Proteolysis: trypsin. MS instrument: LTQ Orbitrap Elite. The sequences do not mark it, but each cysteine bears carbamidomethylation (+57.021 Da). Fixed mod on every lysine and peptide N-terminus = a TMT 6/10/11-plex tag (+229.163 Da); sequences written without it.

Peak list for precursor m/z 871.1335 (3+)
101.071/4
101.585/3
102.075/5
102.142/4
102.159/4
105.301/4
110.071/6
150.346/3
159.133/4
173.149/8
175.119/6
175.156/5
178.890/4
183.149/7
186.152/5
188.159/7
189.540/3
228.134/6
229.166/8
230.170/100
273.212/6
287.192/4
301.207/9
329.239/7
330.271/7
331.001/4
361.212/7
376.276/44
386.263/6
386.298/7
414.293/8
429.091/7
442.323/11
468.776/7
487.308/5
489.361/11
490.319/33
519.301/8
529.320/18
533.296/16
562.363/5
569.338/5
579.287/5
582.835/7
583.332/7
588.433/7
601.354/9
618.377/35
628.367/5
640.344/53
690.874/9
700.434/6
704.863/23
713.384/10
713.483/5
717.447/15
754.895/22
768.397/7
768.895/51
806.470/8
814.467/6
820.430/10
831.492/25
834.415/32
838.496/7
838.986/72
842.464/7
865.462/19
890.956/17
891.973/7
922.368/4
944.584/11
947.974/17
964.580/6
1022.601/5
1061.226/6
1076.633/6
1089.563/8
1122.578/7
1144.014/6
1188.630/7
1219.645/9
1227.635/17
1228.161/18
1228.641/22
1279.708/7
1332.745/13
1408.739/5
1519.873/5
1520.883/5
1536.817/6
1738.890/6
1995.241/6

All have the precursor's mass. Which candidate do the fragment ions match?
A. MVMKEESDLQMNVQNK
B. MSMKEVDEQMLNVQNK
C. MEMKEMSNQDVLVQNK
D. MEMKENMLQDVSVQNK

Answer: B
Matched b and y ions by option: 10 for A, 18 for B, 6 for C and 6 for D.

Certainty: 99%
Fragment matches:
101.071 → imm Q
230.170 → whole tag
361.212 → b1
376.276 → y1
468.776 → b4(2+)
490.319 → y2
533.296 → b5(2+)
579.287 → b3
582.835 → b6(2+)
583.332 → b6(2+) M+1
601.354 → y3-17
618.377 → y3
640.344 → b7(2+)
704.863 → b8(2+)
717.447 → y4
768.895 → b9(2+)
814.467 → y5-17
831.492 → y5
834.415 → b10(2+)
865.462 → p-17(3+)
890.956 → b11(2+)
944.584 → y6
947.974 → b12(2+)
1408.739 → b8